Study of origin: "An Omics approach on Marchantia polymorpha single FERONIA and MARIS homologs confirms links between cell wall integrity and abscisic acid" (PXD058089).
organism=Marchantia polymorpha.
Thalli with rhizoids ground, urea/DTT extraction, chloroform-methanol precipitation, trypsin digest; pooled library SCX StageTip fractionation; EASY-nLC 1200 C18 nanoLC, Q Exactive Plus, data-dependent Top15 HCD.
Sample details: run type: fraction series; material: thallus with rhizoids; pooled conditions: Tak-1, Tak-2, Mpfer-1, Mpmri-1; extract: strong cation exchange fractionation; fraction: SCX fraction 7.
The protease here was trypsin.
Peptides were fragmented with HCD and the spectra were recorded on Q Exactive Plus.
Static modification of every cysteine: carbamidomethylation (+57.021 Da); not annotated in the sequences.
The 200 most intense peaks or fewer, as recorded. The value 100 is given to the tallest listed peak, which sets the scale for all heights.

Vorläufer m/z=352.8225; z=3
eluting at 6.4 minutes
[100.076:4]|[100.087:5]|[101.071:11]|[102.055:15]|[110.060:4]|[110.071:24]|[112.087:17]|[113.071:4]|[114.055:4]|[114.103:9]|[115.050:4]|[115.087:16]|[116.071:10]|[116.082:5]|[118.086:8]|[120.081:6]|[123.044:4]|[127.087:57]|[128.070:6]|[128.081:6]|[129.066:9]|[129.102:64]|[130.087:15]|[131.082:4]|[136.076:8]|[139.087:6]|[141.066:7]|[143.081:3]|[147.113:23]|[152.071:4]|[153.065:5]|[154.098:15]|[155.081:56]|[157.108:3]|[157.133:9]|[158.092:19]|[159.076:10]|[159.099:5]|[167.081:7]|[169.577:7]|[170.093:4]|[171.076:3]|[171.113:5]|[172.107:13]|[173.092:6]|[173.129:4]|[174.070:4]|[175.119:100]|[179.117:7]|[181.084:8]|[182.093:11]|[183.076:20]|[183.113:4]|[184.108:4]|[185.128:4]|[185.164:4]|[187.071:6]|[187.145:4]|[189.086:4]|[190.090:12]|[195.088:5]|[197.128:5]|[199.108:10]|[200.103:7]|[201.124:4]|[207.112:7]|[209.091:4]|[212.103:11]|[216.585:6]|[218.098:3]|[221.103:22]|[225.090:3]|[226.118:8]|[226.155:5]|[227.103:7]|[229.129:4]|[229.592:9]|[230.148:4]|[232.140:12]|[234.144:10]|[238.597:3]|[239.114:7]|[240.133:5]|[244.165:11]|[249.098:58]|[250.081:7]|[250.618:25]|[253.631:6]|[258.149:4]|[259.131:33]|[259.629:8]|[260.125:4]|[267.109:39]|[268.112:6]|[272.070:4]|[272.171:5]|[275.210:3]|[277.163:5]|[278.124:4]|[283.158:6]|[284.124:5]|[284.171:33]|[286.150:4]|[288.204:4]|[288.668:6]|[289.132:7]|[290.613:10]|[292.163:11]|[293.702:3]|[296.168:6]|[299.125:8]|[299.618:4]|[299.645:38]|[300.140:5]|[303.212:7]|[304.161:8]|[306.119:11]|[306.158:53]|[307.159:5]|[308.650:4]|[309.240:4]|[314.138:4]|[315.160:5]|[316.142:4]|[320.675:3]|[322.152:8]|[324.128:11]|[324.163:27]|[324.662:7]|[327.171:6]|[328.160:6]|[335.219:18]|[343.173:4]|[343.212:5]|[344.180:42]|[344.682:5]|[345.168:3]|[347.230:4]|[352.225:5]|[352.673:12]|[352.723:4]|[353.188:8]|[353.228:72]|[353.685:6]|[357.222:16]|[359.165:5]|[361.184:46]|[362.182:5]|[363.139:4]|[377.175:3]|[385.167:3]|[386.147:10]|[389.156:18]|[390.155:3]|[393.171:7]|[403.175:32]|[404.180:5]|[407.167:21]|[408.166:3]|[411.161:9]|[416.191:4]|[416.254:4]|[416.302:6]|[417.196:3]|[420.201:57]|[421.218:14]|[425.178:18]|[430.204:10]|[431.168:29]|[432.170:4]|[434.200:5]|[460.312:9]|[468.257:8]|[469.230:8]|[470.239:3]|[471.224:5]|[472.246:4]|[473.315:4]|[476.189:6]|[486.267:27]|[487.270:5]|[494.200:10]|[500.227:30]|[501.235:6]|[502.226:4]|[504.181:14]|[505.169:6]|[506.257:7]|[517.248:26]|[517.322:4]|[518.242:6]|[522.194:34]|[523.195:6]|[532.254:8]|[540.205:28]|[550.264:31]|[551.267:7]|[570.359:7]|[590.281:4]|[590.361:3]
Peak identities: 175.119: y1 +R, 306.158: y2 +M, 420.201: y3 +N, 517.248: y4 +P, 259.131: y4++, 267.109: b2 +EH, 324.128: b3 +G, 425.178: b4 +T, 540.205: b5 +D, 157.108: y1-H2O, 158.092: y1-NH3, 289.132: y2-NH3, 403.175: y3-NH3, 500.227: y4-NH3, 250.618: y4-NH3++, 249.098: b2-H2O, 306.119: b3-H2O, 407.167: b4-H2O, 522.194: b5-H2O, 102.055: a1, 239.114: a2, 411.161: int. HGTD, 110.071: immonium H, 112.087: immonium R-NH3, 268.112: b2 isotope, 307.159: y2 isotope, 404.180: y3-NH3 isotope, 408.166: b4-H2O isotope, 501.235: y4-NH3 isotope, 523.195: b5-H2O isotope
Rank 1: EHGTDPNMR, probability 99%
Modifications: none; Explained intensity: 31%; Cleavages seen: 7 of 8; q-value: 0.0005; From protein: C3H1-type domain-containing protein (AXG93_4225s1000, A0A176WRP8); Protein positions: 241-249; Taxon: Marchantia polymorpha; Measured neutral mass: 1055.446 Da; Order not shown by the fragments: E1-H2